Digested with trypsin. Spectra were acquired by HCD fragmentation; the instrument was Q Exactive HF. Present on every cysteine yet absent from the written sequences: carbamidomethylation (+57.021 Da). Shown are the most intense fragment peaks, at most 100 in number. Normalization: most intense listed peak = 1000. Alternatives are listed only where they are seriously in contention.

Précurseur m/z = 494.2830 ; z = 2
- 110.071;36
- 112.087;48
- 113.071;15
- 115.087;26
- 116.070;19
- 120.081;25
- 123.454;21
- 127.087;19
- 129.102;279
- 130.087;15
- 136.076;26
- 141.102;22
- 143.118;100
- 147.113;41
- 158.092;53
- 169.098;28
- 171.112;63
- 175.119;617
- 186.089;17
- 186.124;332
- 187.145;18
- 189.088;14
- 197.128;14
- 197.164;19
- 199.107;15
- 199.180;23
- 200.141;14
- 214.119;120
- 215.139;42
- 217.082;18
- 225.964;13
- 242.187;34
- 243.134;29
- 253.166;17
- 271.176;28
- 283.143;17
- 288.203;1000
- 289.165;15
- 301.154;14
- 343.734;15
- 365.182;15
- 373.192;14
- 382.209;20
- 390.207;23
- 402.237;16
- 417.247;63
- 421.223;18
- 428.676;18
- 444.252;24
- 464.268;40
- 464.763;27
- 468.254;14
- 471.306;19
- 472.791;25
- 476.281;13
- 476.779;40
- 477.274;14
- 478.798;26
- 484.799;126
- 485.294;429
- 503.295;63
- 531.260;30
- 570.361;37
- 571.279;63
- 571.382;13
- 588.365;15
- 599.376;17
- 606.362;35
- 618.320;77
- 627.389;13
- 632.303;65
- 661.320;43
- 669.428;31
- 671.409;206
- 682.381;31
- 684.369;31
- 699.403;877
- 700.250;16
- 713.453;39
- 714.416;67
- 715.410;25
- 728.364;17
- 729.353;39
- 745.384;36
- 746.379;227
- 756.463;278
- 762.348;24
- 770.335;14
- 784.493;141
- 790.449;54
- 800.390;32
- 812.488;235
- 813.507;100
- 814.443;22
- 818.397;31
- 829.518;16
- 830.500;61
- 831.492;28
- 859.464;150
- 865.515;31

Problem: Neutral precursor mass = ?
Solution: The expression (m/z − 1.00728) × 2 evaluates to 986.551 Da.

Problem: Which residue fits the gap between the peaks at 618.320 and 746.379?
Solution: The gap equals 128.059 and corresponds to glutamine (Q), which has a residue mass of 128.059.

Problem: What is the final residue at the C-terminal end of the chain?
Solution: It is arginine (R).

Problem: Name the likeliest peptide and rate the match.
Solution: KLQDLTNR [99%]

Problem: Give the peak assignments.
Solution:
112.087 imm. R-17
158.092 y1-17
175.119 y1
242.187 b2
289.165 y2
301.154 y5-17^2
365.182 y6-17^2
390.207 y3
503.295 y4
618.320 y5
671.409 a6
682.381 b6-17
699.403 b6
728.364 y6-18
729.353 y6-17
746.379 y6
859.464 y7

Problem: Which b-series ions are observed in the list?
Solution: b2 and b6.

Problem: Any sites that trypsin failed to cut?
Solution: Uncut after K1; total 1.

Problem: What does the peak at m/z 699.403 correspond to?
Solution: The ion b6 gives the peak at m/z 699.403; it corresponds to the first 6 residues (KLQDLT), charge 1+.

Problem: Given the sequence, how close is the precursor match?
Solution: By calculation the m/z is 494.2827, which means an error of +0.6 ppm.